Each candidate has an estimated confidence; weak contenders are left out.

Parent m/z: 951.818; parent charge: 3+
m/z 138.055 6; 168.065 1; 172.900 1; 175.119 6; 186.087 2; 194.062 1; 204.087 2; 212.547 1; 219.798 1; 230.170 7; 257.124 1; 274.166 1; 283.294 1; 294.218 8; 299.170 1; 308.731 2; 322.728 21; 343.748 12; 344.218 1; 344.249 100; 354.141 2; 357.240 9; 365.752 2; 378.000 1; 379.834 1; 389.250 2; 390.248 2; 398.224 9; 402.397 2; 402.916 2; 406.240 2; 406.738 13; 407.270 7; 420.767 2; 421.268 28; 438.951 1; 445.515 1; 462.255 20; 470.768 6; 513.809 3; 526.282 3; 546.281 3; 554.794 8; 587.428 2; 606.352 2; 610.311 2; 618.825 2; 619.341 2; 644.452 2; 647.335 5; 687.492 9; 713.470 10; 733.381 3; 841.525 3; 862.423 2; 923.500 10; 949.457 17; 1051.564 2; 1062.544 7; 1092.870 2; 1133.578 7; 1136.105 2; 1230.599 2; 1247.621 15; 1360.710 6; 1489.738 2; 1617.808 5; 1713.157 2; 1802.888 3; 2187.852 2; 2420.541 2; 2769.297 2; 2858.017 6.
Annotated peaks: 175.119 is y(1) +R, 389.250 is y(3) +TL, 619.341 is y(5) +TE, 733.381 is y(6) +N, 862.423 is y(7) +E, 949.457 is y(8) +S, 1062.544 is y(9) +I, 1133.578 is y(10) +A, 1247.621 is y(11) +N, 1360.710 is y(12) +I, 1489.738 is y(13) +E, 1617.808 is y(15) +GA, 1802.888 is y(17) +GQ, 587.428 is b(1) +(+229.16)-K(+229.16), 294.218 is b(1)++, 644.452 is b(2) +G, 322.728 is b(2)++, 398.224 is b(3)++ +C(+47.98), 923.500 is b(4) +Q, 462.255 is b(4)++, 1051.564 is b(5) +Q, 526.282 is b(5)++, 554.794 is b(6)++ +G, 618.825 is b(7)++ +Q, 647.335 is b(8)++ +G, 1230.599 is y(11)-NH3, 546.281 is b(6)-NH3++, 610.311 is b(7)-NH3++, 257.124 is internal QGA, 299.170 is internal INA, 230.170 is whole tag
What it could be:
#1 (+229.16)-K(+229.16)GC(+47.98)QQGQGAEINAISENTETLR: 0.90
Modifications: a TMT 6/10/11-plex tag on the N-terminus, a TMT 6/10/11-plex tag on K1 and trioxidation on C3; Chemical formula: C110[13C]8H199N33[15N]2O44S; Calculated monoisotopic mass: 2852.4340 Da; Matched intensity: 42%; Bonds covered: 19 of 21; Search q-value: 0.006; Taxon: Homo sapiens; Order not shown by the fragments: T18-E19, T20-L21

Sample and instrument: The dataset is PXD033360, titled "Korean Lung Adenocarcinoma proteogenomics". Sample origin: Homo sapiens. The sample: material: lung tissue; clinical group: never-smoker lung adenocarcinoma without EGFR or ALK alteration; extract: tryptic peptides, high-pH reversed-phase fraction, global proteome; fraction: 6. Enzyme: trypsin. Instrument = Q Exactive; fragmentation = HCD.